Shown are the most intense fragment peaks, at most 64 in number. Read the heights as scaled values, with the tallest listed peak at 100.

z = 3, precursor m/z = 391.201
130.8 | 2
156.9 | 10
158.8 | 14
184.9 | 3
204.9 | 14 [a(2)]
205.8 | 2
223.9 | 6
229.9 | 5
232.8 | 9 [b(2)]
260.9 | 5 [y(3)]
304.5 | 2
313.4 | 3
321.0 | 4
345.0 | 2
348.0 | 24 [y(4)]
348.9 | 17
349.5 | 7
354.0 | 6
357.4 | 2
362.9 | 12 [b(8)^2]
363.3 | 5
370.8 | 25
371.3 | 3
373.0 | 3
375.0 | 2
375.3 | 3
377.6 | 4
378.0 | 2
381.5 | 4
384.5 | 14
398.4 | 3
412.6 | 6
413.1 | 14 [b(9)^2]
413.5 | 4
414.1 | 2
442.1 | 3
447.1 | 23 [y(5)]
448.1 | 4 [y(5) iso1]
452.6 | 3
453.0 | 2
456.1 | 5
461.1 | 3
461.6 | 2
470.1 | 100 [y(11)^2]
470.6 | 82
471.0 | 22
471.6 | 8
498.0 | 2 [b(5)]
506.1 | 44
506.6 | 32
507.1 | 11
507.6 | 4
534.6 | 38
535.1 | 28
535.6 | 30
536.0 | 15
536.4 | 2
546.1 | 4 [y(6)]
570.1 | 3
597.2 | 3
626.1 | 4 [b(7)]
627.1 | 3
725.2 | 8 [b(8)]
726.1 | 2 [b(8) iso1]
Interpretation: TMGHAGAVVSGGK
Confidence: 0.99
Modified residues: none | Calculated mass: 1170.5815 Da

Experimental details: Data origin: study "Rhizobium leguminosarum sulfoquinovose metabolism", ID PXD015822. Species of origin: Rhizobium cf. leguminosarum. Conditions of this sample: material: whole cell lysate; treatment: sulfoquinovose. The peptides come from proteins digested with trypsin. Measured on LTQ Orbitrap Elite (CID). Low-resolution MS/MS; allow 0.5 m/z on fragment masses.